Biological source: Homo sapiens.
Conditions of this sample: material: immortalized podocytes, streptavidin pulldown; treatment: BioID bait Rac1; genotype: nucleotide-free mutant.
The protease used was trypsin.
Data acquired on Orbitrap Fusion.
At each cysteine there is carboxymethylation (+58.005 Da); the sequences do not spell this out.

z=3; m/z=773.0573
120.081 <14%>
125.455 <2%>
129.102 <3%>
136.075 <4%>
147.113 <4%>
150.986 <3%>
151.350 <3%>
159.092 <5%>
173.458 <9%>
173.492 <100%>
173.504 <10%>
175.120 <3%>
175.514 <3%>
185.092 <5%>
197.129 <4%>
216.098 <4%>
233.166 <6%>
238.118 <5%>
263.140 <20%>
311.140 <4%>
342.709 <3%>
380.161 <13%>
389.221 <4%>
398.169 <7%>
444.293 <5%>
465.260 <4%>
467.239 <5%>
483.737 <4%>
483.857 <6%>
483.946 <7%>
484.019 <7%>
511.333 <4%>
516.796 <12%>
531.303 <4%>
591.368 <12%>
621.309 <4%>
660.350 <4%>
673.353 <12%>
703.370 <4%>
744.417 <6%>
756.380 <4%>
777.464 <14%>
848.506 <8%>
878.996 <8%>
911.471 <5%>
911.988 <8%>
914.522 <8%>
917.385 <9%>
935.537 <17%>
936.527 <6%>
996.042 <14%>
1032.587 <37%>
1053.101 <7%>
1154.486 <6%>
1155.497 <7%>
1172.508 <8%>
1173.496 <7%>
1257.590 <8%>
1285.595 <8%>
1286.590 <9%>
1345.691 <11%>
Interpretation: GGFSFGNVEPASLPSASVFVLGR, carrying a sodium ion in place of a proton (+21.982 Da) at an undetermined site
Chance of being right: 0.40
Neutral mass: 2316.150 Da
Peaks accounted for: {"Imm-F": 120.081, "y1": 175.120, "y4": 444.293, "y10^2": 516.796, "y5": 591.368, "y7": 777.464, "y8": 848.506, "y18^2": 911.471, "b9": 917.385, "y9": 935.537, "y10": 1032.587, "b12-18": 1154.486, "b12-17": 1155.497, "b12": 1172.508, "a13": 1257.590, "b13": 1285.595, "b13 iso1": 1286.590}